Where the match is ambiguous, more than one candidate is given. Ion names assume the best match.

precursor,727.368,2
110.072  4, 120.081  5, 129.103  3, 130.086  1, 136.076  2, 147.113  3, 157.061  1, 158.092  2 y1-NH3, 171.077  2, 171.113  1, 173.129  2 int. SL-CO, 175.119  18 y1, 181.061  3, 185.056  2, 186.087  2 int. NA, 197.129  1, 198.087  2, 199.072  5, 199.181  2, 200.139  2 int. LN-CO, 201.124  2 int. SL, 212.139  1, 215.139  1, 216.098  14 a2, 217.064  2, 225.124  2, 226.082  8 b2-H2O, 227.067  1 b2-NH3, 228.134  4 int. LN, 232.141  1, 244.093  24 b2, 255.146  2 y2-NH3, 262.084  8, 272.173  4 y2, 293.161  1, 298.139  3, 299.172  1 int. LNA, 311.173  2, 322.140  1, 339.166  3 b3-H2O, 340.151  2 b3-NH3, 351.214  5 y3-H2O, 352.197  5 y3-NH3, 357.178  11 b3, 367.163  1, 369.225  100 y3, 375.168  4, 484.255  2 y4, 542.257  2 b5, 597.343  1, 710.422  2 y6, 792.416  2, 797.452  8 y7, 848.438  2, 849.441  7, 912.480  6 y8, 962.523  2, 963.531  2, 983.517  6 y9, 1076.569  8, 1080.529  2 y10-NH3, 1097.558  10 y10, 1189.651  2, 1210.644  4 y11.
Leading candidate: NELNADSLLDPPR 99%
Mods: none
Molecular formula: C61H100N18O23
Calculated mass: 1452.7209 Da
Matched intensity: 73%
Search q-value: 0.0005
Observed mass: 1452.721 Da

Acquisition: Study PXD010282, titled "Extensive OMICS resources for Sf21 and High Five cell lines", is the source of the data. The study's record names Spodoptera frugiperda and Trichoplusia ni. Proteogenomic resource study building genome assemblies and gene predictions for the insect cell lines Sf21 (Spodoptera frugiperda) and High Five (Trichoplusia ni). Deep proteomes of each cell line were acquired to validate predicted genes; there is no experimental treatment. Sample details: strain: Sf21; material: cells; extract: tryptic peptides, high pH reversed-phase prefractionated; method: MaxQuant Andromeda peak list, HCD FTMS. Proteins were digested with trypsin. Note that fragments of known charge are reported as if singly charged.